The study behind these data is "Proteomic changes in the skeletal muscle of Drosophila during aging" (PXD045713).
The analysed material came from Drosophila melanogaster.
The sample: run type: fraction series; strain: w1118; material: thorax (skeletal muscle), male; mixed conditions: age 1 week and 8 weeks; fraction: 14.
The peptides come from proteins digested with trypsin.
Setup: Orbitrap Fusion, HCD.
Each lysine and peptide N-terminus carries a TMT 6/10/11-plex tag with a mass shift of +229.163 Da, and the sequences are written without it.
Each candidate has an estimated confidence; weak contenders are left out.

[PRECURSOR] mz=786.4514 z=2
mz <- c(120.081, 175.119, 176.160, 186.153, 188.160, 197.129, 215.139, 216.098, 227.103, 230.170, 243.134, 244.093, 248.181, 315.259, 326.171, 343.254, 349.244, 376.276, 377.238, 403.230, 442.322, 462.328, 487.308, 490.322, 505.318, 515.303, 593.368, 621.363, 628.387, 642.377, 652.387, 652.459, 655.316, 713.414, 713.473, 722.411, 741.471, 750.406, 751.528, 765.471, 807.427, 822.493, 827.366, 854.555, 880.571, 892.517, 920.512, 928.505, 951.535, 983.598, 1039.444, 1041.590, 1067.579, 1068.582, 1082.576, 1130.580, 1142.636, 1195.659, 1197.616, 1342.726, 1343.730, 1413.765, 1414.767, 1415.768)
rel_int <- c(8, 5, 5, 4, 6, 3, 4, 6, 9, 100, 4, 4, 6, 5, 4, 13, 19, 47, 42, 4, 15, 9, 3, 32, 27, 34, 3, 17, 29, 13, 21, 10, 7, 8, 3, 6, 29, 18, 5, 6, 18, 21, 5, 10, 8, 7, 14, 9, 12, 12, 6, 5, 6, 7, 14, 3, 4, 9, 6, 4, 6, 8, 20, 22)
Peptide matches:
#1 FLMEGLFEK | 99%
Molecular formula: C69[13C]8H120N12[15N]2O18S; Matched intensity: 56%; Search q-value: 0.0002; Order taken from the database: none
Explained peaks:
120.081	imm F
230.170	intact tag
349.244	a1
376.276	y1
377.238	b1
462.328	a2
487.308	y2-H2O
490.322	b2
505.318	y2
593.368	a3
621.363	b3
652.387	y3
722.411	a4
750.406	b4
765.471	y4
807.427	b5
822.493	y5
892.517	a6
920.512	b6
951.535	y6
1067.579	b7
1068.582	b7 M+1
1082.576	y7
1195.659	y8